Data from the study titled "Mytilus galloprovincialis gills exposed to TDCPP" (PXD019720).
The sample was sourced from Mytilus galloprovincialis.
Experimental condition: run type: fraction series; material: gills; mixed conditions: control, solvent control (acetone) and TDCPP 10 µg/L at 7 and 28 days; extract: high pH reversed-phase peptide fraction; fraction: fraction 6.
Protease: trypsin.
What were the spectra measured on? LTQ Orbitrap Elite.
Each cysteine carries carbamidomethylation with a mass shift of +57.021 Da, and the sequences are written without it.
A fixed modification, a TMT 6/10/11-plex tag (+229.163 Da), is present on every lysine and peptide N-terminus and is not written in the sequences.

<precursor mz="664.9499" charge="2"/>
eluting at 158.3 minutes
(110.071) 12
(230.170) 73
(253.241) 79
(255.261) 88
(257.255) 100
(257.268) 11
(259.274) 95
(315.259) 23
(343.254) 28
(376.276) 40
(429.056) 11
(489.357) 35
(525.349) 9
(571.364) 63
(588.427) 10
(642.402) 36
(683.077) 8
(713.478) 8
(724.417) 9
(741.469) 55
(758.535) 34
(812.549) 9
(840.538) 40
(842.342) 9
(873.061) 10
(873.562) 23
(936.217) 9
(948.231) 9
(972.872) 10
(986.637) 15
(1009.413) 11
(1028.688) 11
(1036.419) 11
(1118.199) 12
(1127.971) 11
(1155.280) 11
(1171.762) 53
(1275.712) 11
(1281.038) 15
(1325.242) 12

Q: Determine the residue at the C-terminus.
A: Lysine, i.e. K.

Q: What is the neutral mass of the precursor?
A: In daltons, 1327.885, from (m/z − 1.00728) × 2.

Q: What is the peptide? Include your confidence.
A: LLDAVVIK (99%)

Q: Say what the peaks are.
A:
mz,ion
230.170,tag ion
571.364,b3+
741.469,b5+
376.276,y1+
840.538,b6+
642.402,b4+
489.357,y2+
758.535,y5+
343.254,b1+
315.259,a1+
873.562,y6+
986.637,y7+
588.427,y3+
812.549,a6+
713.478,a5+

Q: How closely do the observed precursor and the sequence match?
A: Compared with the calculated m/z (664.9495), the error amounts to +0.6 ppm.

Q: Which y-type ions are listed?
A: y1, y2, y3, y5, y6 and y7.